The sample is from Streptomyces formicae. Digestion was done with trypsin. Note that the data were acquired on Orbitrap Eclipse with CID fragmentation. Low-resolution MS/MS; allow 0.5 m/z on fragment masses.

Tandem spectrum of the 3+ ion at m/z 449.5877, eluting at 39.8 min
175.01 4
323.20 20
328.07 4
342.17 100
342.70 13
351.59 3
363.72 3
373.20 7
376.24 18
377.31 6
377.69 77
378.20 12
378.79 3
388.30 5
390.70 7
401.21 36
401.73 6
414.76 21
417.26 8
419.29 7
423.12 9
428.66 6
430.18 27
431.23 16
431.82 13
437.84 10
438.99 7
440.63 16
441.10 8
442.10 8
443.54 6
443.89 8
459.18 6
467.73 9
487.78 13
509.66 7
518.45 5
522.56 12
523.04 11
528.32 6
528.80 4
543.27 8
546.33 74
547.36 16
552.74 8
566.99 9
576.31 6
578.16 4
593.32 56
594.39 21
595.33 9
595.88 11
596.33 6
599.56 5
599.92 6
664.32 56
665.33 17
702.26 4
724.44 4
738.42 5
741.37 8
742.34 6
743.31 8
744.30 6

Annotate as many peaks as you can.
175.01 y1, 342.17 b4++, 373.20 y3, 376.24 b1, 377.31 b1 M+1, 377.69 b5++, 401.21 y7++, 419.29 a2, 430.18 y4, 487.78 b7++, 528.32 b3-H2O, 546.33 b3, 547.36 b3 M+1, 576.31 y5-NH3, 593.32 y5, 594.39 y5 M+1, 664.32 y6, 665.33 y6 M+1

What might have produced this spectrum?
  (tmtpro)-AAVHAYGPTR (prob. 99%)

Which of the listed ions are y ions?
y1, y3, y4, y5, y6 and y7.

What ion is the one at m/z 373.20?
Assignment for m/z 373.20: y3, i.e. the last 3 residues (PTR), charge 1+.

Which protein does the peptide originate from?
Putative small membrane protein (KY5_3726, A0A291QB96), residues 120 to 129.